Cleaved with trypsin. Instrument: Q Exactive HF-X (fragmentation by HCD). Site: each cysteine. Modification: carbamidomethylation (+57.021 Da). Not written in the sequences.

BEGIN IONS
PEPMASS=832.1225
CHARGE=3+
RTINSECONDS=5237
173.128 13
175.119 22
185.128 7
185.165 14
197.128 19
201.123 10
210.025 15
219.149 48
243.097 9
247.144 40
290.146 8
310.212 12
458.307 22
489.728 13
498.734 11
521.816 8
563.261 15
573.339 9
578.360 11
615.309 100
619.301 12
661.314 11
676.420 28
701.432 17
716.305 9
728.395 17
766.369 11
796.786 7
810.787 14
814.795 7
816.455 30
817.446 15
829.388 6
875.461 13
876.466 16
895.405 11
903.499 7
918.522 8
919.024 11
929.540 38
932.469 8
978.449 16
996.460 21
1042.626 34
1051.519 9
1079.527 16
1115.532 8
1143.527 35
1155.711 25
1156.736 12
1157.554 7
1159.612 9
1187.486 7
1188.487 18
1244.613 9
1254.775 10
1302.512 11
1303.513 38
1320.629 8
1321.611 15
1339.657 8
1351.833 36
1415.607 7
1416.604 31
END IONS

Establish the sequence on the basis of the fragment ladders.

With a charge of 3+, the precursor at m/z 832.1225 amounts to 2493.346 Da as a neutral molecule.

Start at 19.018 (water plus a proton) and follow the y series from the C-terminus:
y1 175.119: +156.101 = R
y? 458.307: +283.188 = an unresolved gap
y? 573.339: +115.032 = D
y? 701.432: +128.093 = K
y? 816.455: +115.023 = D
y? 929.540: +113.085 = L/I
y? 1042.626: +113.086 = L/I
y? 1155.711: +113.085 = L/I
y? 1254.775: +99.064 = V
y? 1351.833: +97.058 = P
From the end of the y ladder to the whole peptide (MH+): 1142.52 = an unresolved gap

b ions: N-terminus first, starting mass one proton (1.007):
b? 619.301: +618.294 = an unresolved gap
b? 766.369: +147.068 = F
b? 895.405: +129.036 = E
b? 996.460: +101.055 = T
b? 1143.527: +147.067 = F
b? 1339.657: +196.130 = possibly P + V (order not shown)

Combined: (618.294 Da)FETFPVLLLDKD(283.188 Da)R. These steps give only the mass of each gap. Leu and Ile weigh the same, so both are written L.

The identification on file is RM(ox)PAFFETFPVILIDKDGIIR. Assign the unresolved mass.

618.294 = RM(ox)PAF (calculated 618.295)
283.188 = GII (calculated 283.190)
Whole peptide: calculated 2493.345 Da, measured 2493.346.

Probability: 99%
Peak annotations: 175.119 y1+, 197.128 int. PV, 310.212 int. PVI, 458.307 y4+, 489.728 b8-H2O++, 498.734 b8++, 521.816 y9++, 563.261 b9-H2O++, 573.339 y5+, 578.360 y10++, 619.301 b5+, 661.314 b11-H2O++, 676.420 y12++, 701.432 y6+, 766.369 b6+, 810.787 prec-CH4SO+++, 816.455 y7+, 895.405 b7+, 929.540 y8+, 978.449 b8-H2O+, 996.460 b8+, 1042.626 y9+, 1079.527 b9-CH4SO+, 1115.532 a9+, 1143.527 b9+, 1155.711 y10+, 1254.775 y11+, 1339.657 b11+, 1351.833 y12+